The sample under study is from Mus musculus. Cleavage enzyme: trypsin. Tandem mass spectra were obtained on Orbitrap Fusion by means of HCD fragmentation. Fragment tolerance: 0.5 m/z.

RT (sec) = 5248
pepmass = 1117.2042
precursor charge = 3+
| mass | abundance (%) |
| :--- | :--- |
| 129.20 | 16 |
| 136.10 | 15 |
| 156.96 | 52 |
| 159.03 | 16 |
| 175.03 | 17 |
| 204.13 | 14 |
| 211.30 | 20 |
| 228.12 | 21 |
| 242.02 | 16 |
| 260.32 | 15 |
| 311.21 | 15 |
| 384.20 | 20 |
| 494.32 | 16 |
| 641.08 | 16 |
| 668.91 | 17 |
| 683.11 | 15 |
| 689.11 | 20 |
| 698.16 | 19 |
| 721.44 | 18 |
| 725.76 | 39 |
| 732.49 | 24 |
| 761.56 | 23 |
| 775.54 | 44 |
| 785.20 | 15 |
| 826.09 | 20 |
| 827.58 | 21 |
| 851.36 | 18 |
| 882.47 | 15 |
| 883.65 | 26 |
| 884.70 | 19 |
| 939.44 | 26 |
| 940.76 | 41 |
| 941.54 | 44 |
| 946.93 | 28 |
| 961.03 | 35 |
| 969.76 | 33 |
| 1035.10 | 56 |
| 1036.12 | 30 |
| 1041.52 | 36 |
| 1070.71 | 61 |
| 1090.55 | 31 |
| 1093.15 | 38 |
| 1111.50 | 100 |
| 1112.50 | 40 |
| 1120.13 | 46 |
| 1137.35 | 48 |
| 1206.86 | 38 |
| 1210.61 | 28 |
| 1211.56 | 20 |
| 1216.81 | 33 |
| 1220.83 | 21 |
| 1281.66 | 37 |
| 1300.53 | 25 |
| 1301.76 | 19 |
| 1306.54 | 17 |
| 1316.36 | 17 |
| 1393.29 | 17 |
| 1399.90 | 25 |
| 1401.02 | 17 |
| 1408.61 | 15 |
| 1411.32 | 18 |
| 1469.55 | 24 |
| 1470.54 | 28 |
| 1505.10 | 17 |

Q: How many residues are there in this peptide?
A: Residue count: 33.

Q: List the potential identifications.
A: AGVLAGHDNRVSCLGVTDDGMAVATGSWDSFLK
Estimated confidence: confident

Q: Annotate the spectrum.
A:
260.32: y_2
204.13: y_3++
494.32: y_4
882.47: y_7
939.44: y_8
1111.50: y_10
1210.61: y_11
1281.66: y_12
1505.10: y_29++
1041.52: y_30+++
228.12: b_3
721.44: b_8
1090.55: b_11
725.76: b_15++
775.54: b_16++
826.09: b_17++
883.65: b_18++
940.76: b_19++
969.76: b_20++
1035.10: b_21++
1070.71: b_22++
1120.13: b_23++
129.20: b_2 or y_1-H2O
1469.55: y_14 or y_28++
159.03: Imm-W
1112.50: y_10 isotope
1211.56: y_11 isotope

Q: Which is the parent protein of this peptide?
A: Guanine nucleotide-binding protein G(I)/G(S)/G(T) subunit beta-2 (Gnb2, P62880), residues 305 to 337; it is shared, with other genes numbering 1.

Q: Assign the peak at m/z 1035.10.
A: You are looking at b_21++ at m/z 1035.10, which corresponds to the first 21 residues (AGVLAGHDNRVSCLGVTDDGM), charge 2+.

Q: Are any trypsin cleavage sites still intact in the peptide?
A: Missed cleavage count: 1; located after R10.